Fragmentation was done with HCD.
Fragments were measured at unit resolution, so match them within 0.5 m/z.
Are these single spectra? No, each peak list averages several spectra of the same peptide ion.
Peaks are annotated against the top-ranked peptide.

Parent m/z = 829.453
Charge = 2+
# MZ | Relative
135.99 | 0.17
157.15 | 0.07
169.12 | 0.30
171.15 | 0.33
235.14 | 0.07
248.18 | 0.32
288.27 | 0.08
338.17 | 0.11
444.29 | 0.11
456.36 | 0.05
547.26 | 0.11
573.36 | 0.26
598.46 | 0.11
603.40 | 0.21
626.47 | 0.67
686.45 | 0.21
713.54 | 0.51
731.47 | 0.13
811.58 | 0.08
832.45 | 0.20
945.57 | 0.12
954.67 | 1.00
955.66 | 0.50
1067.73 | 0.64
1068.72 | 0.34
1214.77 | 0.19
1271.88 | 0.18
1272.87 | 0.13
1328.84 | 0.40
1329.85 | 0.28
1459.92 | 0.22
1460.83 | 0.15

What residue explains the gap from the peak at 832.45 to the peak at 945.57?
It works out to 113.12, which fits leucine or isoleucine (L/I) (residue mass 113.08).

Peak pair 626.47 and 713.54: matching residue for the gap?
Gap of 87.07 observed, consistent with residue mass 87.03 for serine (S).

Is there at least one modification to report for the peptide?
No modification to report.

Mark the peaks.
171.15 a(2)
248.18 y(2)
444.29 b(5)
573.36 b(6)-H2O
626.47 y(6)
686.45 b(7)-H2O
713.54 y(7)
832.45 b(9)
945.57 b(10)
954.67 y(10)
955.66 y(10) iso1
1067.73 y(11)
1068.72 y(11) iso1
1214.77 y(12)
1271.88 y(13)
1272.87 y(13) iso1
1328.84 y(14)
1329.85 y(14) iso1
1459.92 y(15)
1460.83 y(15) iso1

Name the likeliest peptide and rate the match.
{"TPMGGFLGALSPLPATK": "secure"}

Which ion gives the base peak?
Assignment for m/z 954.67: y(10), i.e. the last 10 residues (GALSPLPATK), charge 1+.

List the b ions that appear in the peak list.
b5, b9 and b10.

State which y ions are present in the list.
y2, y6, y7, y10, y11, y12, y13, y14 and y15.

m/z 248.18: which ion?
That's y(2) at m/z 248.18, in other words the last 2 residues (TK), charge 1+.